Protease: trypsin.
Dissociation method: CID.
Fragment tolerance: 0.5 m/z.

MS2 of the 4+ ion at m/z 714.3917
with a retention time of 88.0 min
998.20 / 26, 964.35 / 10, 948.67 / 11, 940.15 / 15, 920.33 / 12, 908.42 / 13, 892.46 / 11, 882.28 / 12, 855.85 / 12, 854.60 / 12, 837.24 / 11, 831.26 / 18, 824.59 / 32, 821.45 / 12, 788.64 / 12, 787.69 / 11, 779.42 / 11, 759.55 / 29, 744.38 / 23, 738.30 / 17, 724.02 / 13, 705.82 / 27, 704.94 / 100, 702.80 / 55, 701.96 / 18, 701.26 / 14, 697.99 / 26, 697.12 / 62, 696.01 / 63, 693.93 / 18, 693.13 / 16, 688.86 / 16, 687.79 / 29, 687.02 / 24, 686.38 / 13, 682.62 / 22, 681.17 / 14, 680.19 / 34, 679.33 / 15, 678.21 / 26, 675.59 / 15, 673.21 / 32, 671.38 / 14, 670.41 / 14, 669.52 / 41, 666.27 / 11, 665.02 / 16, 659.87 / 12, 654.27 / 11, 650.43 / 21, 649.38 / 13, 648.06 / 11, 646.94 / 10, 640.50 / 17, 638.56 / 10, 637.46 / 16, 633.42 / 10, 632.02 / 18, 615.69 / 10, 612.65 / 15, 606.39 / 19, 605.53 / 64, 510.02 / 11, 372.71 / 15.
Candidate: SGVPNALVVAALDPAAAGAPPALSPEPVFR (90%)
Precursor error: -0.4 ppm
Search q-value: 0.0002
Measured neutral mass: 2853.538 Da
Order not shown by the fragments: S1-V8, V9-A10, A11-D13, P14-A16, G18-A19, P20-L23, P25-R30
Marked peaks: [(704.94, "y14++"), (605.53, "y11++"), (669.52, "y13++"), (824.59, "y17++"), (759.55, "b17++"), (744.38, "y6"), (831.26, "y7"), (738.30, "b8"), (724.02, "b16++"), (908.42, "b10")]